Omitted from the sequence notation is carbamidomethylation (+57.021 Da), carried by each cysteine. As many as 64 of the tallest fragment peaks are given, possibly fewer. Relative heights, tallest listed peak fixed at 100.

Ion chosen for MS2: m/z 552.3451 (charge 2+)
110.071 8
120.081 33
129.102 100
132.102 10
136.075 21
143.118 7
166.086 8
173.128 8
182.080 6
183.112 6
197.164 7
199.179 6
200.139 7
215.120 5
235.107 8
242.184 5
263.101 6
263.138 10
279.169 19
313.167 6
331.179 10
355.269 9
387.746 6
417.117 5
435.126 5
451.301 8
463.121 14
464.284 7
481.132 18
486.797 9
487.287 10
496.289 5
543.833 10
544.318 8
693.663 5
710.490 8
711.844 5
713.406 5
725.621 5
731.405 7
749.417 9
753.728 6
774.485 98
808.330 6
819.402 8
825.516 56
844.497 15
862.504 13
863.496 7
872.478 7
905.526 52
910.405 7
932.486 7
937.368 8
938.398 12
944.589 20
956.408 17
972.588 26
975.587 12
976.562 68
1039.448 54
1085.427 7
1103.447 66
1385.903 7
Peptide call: KLLKQVDFL
Conf.: 99%
Molecular formula: C53H90N12O13 | Share of listed intensity explained: 25% | From protein: U3 small nucleolar ribonucleoprotein protein IMP3 (IMP3, Q9NV31) | Position in protein: 11-19 | Residues whose order the peaks leave open: K4-V6
Fragment ions:
120.081: F immonium
132.102: y1
242.184: b2
279.169: y2
355.269: b3
486.797: b8++
543.833: parent-NH3++
710.490: b6
731.405: y6-H2O
749.417: y6
825.516: b7
844.497: y7-H2O
862.504: y7
944.589: a8
972.588: b8
975.587: y8

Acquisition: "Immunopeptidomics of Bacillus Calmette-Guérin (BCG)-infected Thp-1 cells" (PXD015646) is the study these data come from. Experimental condition: organism: Homo sapiens infected with Mycobacterium bovis BCG; strain: THP-1; material: macrophage-like cells (PMA-differentiated); treatment: infection with BCG-GFP; extract: HLA class I-bound peptides (W6/32 immunoprecipitation); fraction: pooled odd HPLC fractions. Sample preparation did not include digestion with a protease. Instrument for these spectra: Orbitrap Fusion Lumos.